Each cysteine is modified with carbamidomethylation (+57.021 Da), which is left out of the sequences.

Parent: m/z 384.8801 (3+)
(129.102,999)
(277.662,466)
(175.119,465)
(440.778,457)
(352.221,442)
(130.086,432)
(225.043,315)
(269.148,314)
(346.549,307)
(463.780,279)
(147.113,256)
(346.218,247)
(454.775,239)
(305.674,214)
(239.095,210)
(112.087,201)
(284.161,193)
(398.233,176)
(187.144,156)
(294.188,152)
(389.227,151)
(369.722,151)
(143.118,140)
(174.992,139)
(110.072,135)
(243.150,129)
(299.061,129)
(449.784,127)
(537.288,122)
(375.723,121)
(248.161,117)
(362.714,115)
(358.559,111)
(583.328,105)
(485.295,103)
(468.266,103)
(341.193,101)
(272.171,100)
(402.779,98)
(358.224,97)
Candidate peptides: not identified
Observed mass: 1151.618 Da

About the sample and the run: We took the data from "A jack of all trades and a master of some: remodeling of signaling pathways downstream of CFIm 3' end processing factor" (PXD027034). The sample derives from Homo sapiens. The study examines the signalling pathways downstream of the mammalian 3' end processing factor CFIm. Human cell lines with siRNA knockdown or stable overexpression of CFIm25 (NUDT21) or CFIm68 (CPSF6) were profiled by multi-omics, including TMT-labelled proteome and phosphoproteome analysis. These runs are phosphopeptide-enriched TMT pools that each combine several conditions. Sample details: material: cultured cells (cell line). Spectra from Q Exactive HF.